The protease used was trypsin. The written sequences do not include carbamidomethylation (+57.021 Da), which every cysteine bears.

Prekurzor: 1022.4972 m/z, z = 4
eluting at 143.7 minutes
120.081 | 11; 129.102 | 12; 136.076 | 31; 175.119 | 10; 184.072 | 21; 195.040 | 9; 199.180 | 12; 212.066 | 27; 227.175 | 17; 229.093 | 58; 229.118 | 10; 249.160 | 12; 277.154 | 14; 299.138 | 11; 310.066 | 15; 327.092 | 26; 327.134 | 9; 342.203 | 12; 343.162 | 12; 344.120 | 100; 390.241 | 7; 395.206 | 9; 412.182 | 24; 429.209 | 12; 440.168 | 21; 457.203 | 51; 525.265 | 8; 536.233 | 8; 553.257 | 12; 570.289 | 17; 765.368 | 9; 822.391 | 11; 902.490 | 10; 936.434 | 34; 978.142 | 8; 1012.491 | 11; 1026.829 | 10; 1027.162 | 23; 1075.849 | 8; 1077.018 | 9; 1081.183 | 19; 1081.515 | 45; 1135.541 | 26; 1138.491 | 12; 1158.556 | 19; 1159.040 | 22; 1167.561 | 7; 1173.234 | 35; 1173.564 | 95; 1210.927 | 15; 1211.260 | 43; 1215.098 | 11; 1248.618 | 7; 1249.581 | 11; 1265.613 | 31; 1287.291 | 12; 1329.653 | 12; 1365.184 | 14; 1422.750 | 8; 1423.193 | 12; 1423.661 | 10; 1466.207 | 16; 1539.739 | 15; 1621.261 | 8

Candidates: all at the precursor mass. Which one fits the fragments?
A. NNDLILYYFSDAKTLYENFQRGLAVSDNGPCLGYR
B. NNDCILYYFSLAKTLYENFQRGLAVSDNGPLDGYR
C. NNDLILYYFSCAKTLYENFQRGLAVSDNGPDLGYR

The peptide is NNDLILYYFSDAKTLYENFQRGLAVSDNGPCLGYR (A). b and y ions matched to peaks: 26 for A, 6 for B and 16 for C.

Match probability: 99%
Assigned peaks:
| m/z | ion |
|---|---|
| 344.120 | b3 |
| 1173.564 | y30³⁺ M+1 |
| 229.093 | b2 |
| 457.203 | b4 |
| 1081.515 | y28³⁺ M+1 |
| 1211.260 | y31³⁺ M+1 |
| 1173.234 | y30³⁺ |
| 936.434 | y8 |
| 1265.613 | y22²⁺ |
| 136.076 | imm Y |
| 212.066 | b2-NH3 |
| 327.092 | b3-NH3 |
| 1135.541 | y29³⁺ |
| 1027.162 | y27³⁺ M+1 |
| 1081.183 | y28³⁺ |
| 1158.556 | y20²⁺ |
| 227.175 | internal LI |
| 570.289 | b5 |
| 1466.207 | y26²⁺ |
| 1210.927 | y31³⁺ |
| 1539.739 | y27²⁺ |
| 1365.184 | y24²⁺ |
| 277.154 | internal LY |
| 429.209 | a4 |
| 1138.491 | y10 |
| 553.257 | b5-NH3 |
| 342.203 | internal DLI |
| 1329.653 | y23²⁺ |
| 199.180 | internal LI-CO |
| 249.160 | internal LY-CO |
| 343.162 | internal NDL |
| 822.391 | y7 |
| 1215.098 | y21²⁺ |
| 120.081 | imm F |
| 1012.491 | y18²⁺ |
| 299.138 | internal YY-CO |
| 1026.829 | y27³⁺ |
| 229.118 | internal DL |
| 175.119 | y1 |
| 765.368 | y6 |
| 1077.018 | y19²⁺ |
| 395.206 | y3 |
| 327.134 | internal YY |
| 1621.261 | y28²⁺ |
| 1248.618 | y32³⁺ |
| 390.241 | internal ILY |